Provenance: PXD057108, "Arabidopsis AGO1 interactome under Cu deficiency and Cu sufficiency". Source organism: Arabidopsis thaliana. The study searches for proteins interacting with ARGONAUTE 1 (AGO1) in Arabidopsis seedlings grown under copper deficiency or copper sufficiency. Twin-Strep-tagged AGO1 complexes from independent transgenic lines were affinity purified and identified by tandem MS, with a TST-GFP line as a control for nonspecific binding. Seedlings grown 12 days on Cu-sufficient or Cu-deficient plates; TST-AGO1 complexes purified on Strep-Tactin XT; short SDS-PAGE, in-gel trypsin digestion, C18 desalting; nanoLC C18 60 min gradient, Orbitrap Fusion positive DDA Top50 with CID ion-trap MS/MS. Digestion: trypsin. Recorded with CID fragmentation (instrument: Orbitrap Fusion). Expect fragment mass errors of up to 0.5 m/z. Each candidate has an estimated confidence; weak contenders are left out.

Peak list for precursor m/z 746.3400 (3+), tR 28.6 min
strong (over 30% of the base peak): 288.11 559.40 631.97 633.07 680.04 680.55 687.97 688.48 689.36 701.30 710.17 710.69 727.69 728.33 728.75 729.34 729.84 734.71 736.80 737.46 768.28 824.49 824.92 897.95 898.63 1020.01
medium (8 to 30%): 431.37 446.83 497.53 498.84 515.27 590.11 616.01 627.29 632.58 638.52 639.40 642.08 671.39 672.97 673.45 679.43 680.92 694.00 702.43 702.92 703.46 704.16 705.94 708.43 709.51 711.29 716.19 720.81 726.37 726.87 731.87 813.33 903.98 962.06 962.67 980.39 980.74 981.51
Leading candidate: AENKFLC(cam)PC(cam)HGSQYNAQGR (prob. 0.99)
Modifications: carbamidomethylation on C7 and carbamidomethylation on C9; Molecular formula: C93H141N31O30S2; Calculated monoisotopic mass: 2235.9902 Da; Precursor mass error: +3.6 ppm; Measured neutral mass: 2235.998 Da
Identified fragments: y(4) (431.37), y(10)^2+ (559.40), b(5) (590.11), y(11)^2+ (639.40), y(17)^3+ (680.04), y(12)^2+ (687.97), b(12)^2+ (701.30), y(6) (708.43), y(13)^2+ (768.28), y(14)^2+ (824.49), y(15)^2+ (897.95), b(15)^2+ (903.98), y(16)^2+ (962.06), y(9) (980.39)